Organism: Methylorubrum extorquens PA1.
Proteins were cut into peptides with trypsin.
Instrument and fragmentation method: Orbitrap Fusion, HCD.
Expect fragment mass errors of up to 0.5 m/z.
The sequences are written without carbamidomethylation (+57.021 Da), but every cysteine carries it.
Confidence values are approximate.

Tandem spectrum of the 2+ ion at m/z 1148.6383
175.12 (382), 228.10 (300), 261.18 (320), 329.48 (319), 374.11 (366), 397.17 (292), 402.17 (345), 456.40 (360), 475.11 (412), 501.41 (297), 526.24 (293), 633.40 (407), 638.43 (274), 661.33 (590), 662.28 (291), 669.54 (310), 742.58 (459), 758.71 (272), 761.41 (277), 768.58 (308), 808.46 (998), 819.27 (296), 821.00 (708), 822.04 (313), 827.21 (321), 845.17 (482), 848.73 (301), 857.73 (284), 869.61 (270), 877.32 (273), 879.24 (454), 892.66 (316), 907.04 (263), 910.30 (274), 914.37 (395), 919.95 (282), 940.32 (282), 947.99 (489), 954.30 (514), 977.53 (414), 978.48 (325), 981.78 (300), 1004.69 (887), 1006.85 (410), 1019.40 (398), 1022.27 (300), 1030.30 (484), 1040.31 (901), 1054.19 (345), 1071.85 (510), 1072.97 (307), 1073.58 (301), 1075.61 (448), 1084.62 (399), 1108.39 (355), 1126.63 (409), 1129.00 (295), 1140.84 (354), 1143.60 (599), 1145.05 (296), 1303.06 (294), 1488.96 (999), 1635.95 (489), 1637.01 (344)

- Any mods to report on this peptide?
  No, none.

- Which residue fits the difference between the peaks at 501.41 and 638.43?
  The spacing of 137.02 matches histidine (H), whose residue mass is 137.06.

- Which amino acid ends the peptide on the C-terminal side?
  K (lysine).

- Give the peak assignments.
  m/z 402.17: y4
m/z 501.41: y5
m/z 638.43: y6
m/z 1488.96: y15
m/z 1635.95: y16
m/z 954.30: y19^2
m/z 1084.62: y21^2
m/z 661.33: b6
m/z 808.46: b7
m/z 1075.61: b10
m/z 947.99: b18^2
m/z 1004.69: b19^2
m/z 1040.31: b20^2
m/z 633.40: a6
m/z 662.28: b6 13C
m/z 1637.01: y16 13C

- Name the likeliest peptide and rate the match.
  KFNSAIFPGLQGGPLMHVIAAK
Estimated confidence: 99%

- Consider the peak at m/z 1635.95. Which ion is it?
  mz=1635.95; ion=y16; description=the last 16 residues (FPGLQGGPLMHVIAAK), charge 1+

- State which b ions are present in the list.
  b6, b7, b10, b18, b19 and b20.

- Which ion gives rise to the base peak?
  m/z 1488.96 is labelled y15, which refers to the last 15 residues (PGLQGGPLMHVIAAK), charge 1+.